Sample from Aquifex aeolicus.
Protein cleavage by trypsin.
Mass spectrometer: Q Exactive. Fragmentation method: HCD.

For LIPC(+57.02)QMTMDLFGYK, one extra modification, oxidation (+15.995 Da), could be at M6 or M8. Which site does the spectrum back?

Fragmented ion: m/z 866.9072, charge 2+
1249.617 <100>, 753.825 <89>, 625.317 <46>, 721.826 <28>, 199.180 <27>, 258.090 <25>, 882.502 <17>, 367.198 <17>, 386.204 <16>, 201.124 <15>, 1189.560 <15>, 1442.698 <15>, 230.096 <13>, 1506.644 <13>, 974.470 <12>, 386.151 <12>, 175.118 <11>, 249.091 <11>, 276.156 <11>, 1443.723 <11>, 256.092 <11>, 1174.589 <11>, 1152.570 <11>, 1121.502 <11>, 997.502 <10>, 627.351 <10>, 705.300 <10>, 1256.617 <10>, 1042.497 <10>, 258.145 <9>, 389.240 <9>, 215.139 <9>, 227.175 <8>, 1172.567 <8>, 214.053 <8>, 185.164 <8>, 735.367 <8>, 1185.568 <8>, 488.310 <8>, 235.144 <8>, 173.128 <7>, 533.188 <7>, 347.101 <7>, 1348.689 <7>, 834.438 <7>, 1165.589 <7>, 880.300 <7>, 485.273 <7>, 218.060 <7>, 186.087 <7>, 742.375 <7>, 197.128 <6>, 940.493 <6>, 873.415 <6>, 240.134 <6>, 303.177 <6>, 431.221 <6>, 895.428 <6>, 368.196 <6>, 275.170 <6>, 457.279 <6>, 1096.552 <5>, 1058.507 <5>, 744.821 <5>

Modified at M6: LIPC(+57.02)QM(+15.99)TMDLFGYK. y7 at 873.415 and y8 at 974.470 will fit M6 but will not fit M8.

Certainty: very high
Peak labels:
  199.18 a2
  227.18 b2
  367.20 y3
  386.15 internal-PC(+57.02)Q
  533.19 internal-PC(+57.02)QM(+15.99)
  627.35 y5
  705.30 y11^2
  721.83 y12-64^2
  742.38 y6
  744.82 y12-18^2
  753.83 y12^2
  873.42 y7
  974.47 y8
  1121.50 y9
  1185.57 y10-64
  1506.64 y12